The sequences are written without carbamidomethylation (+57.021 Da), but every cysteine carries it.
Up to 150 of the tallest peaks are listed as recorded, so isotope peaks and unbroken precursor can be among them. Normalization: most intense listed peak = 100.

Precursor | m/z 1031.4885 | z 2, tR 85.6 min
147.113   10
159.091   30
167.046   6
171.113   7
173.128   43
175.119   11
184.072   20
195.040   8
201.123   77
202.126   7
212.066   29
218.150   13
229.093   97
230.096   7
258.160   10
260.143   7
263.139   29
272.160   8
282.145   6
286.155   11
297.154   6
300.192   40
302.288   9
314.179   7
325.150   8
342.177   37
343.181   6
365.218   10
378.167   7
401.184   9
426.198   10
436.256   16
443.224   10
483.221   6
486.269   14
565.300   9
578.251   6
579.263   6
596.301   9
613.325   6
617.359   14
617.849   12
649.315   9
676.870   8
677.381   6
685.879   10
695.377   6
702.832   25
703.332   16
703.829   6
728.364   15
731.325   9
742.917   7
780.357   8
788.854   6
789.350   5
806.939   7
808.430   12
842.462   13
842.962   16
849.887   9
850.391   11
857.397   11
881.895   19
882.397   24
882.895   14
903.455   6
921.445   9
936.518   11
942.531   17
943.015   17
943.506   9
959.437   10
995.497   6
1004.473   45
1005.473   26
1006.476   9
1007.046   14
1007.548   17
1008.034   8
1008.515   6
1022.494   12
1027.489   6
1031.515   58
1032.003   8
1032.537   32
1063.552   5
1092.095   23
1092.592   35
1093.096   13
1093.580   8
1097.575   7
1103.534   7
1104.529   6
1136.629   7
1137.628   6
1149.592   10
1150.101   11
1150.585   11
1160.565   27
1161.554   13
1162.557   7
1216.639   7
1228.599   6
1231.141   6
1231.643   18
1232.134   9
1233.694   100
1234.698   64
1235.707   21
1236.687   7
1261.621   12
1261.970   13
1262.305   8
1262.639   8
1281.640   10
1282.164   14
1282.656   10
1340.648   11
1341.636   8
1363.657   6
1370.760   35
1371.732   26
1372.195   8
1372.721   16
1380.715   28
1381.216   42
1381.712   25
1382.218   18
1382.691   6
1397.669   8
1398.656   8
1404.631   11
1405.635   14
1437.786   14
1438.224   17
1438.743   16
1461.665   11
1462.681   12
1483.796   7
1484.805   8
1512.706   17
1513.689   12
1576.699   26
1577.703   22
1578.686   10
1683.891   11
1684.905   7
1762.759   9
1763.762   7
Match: TVVWN(deam)GPM(ox)GVFEYEAFAK
Reliability: 0.99
PTMs: deamidation on N5 and oxidation on M8 | Formula: C97H136N20O28S | Error: +3.4 ppm | Intensity explained: 31% | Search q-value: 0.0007 | Precursor neutral mass: 2060.962 Da | Stretches of unproven order: T1-V2, P7-M8
Peaks accounted for:
  147.113 y1+ +K
  218.150 y2+ +A
  365.218 y3+ +F
  436.256 y4+ +A
  565.300 y5+ +E
  728.364 y6+ +Y
  857.397 y7+ +E
  1004.473 y8+ +F
  1103.534 y9+ +V
  1160.565 y10+ +G
  1404.631 y12+ +PM(ox)
  702.832 y12++
  1461.665 y13+ +G
  731.325 y13++
  1576.699 y14+ +N(deam)
  788.854 y14++
  1762.759 y15+ +W
  881.895 y15++
  201.123 b2+ +TV
  300.192 b3+ +V
  486.269 b4+ +W
  959.437 b9+
  1340.648 y12-CH4SO+
  1397.669 y13-CH4SO+
  1512.706 y14-CH4SO+
  173.128 a2+
  1022.494 prec-H2O++
  401.184 int. VWN(deam)
  159.091 imm W
  202.126 b2+ iso1
  703.332 y12++ iso1
  703.829 y12++ iso2
  789.350 y14++ iso1
  882.397 y15++ iso1
  882.895 y15++ iso2
  1005.473 y8+ iso1
  1006.476 y8+ iso2
  1104.529 y9+ iso1
  1405.635 y12+ iso1
  1577.703 y14+ iso1
  1763.762 y15+ iso1

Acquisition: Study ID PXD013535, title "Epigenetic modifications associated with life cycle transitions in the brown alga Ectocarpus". Origin (species): Ectocarpus siliculosus. Sample conditions: strain: Ec32; material: histones from isolated nuclei; extract: acid-extracted histones, SDS-PAGE gel band, protease digest. Digest: trypsin. The peptide ions were fragmented by HCD; the mass spectrometer was Q Exactive HF-X.